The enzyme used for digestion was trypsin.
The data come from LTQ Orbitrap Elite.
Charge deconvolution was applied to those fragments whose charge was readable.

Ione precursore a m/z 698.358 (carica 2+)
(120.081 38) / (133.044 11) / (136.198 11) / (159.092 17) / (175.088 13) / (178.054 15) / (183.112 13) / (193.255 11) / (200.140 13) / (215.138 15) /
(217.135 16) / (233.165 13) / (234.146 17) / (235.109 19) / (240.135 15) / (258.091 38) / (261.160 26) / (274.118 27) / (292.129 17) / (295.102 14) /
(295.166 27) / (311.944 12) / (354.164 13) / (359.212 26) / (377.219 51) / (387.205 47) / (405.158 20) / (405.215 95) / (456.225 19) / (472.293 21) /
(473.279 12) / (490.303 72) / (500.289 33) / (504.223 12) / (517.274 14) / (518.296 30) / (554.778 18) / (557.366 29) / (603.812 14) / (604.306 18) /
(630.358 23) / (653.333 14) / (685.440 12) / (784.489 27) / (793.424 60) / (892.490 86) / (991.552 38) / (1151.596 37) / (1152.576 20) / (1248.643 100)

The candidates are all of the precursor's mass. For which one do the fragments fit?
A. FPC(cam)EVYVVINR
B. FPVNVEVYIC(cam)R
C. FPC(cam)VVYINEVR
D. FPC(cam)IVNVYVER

Option: C; peptide: FPC(cam)VVYINEVR. For the b and y ions, the match counts are 4 for A, 2 for B, 9 for C and 4 for D.

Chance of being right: 0.99
Explained peaks: y4 = 517.274; y5 = 630.358; y6 = 793.424; y7 = 892.490; y8 = 991.552; y9 = 1151.596; y10 = 1248.643; b3 = 405.158; b4 = 504.223; a2 = 217.135; PC(cam)VV internal = 456.225; F immonium = 120.081; C(cam) immonium = 133.044